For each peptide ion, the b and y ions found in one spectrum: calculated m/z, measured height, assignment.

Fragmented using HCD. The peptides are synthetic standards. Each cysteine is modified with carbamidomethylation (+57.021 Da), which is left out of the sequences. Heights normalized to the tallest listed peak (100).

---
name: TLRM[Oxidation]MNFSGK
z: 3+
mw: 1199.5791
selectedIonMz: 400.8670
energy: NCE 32
masses: [147.113, 186.124, 204.134, 215.139, 219.621, 259.641, 291.166, 325.162, 371.240, 382.183, 438.235, 455.717, 493.731, 518.276, 550.273, 552.278, 649.316, 683.318, 763.359]
heights: [48, 36, 86, 12, 3, 15, 100, 1, 31, 2, 55, 1, 22, 56, 16, 20, 17, 4, 13]
label: ["y1", "b3++", "y2", "b2", "y4++", "b4++", "y3", "b5++", "b3", "b6++", "y4", "b7++", "y8++", "b4", "y9++", "y5", "b5", "y6", "b6"]

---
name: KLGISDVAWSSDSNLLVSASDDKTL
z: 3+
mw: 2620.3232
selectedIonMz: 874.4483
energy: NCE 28
masses: [132.102, 233.150, 361.245, 412.292, 468.238, 476.271, 499.324, 591.298, 630.317, 673.833, 678.330, 713.419, 730.854, 749.368, 784.456, 787.396, 836.400, 843.938, 893.473, 919.444, 935.468, 970.536, 1048.552, 1057.568, 1144.600, 1161.636, 1245.622, 1259.627]
heights: [17, 24, 11, 10, 5, 12, 7, 12, 6, 7, 29, 23, 19, 26, 50, 97, 100, 11, 5, 5, 73, 33, 41, 17, 5, 9, 6, 6]
label: ["y1", "y2", "y3", "b4", "y9++", "y4", "b5", "y5", "b12++", "b13++", "y6", "b7", "b14++", "y7", "b8", "b15++", "y8", "b16++", "b17++", "y17++", "y9", "b9", "y10", "b10", "b11", "y11", "b24++", "b12"]

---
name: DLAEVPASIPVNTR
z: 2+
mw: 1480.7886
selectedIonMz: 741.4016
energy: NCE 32
masses: [175.119, 229.118, 276.167, 300.155, 390.210, 429.198, 477.772, 489.278, 527.306, 528.266, 586.331, 696.356, 699.415, 783.388, 786.447, 857.484, 896.472, 954.537, 1053.605, 1182.648, 1253.685]
heights: [1, 16, 1, 25, 1, 28, 5, 1, 1, 5, 19, 1, 2, 1, 4, 3, 1, 100, 6, 2, 1]
label: ["y1", "b2", "y2", "b3", "y3", "b4", "y9++", "y4", "y10++", "b5", "y5", "b7", "y6", "b8", "y7", "y8", "b9", "y9", "y10", "y11", "y12"]

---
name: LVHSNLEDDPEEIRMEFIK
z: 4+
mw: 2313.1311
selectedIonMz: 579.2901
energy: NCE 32
masses: [147.113, 213.160, 260.197, 276.150, 332.692, 350.219, 397.214, 407.265, 412.228, 431.229, 437.251, 454.727, 468.770, 469.571, 512.241, 533.292, 551.294, 597.813, 646.339, 664.378, 667.348, 701.333, 703.853, 746.352, 761.366, 793.420, 823.449, 825.888, 908.447, 936.534, 1023.474, 1065.576, 1194.619, 1291.672]
heights: [16, 2, 7, 2, 3, 8, 3, 5, 1, 20, 4, 1, 3, 1, 1, 17, 25, 8, 100, 28, 1, 1, 15, 1, 36, 4, 2, 10, 2, 1, 2, 2, 2, 1]
label: ["y1", "b2", "y2", "b5++", "b6++", "b3", "b7++", "y3", "y6++", "y10+++", "b4", "b8++", "y7++", "y11+++", "b9++", "y8++", "b5", "y9++", "y10++", "b6", "y5", "y17+++", "y11++", "b13++", "y12++", "b7", "y6", "y13++", "b8", "y7", "b9", "y8", "y9", "y10"]

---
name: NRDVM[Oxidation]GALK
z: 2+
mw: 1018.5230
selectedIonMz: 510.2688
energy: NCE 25
masses: [147.113, 243.127, 260.197, 271.151, 345.155, 380.674, 386.178, 388.255, 437.216, 453.247, 632.282, 634.359, 689.304, 749.386, 760.341, 873.425]
heights: [92, 6, 40, 10, 10, 32, 16, 9, 12, 7, 12, 15, 11, 10, 79, 100]
label: ["y1", "b4++", "y2", "b2", "b6++", "b7++", "b3", "y4", "b8++", "y8++", "b5", "y6", "b6", "y7", "b7", "b8"]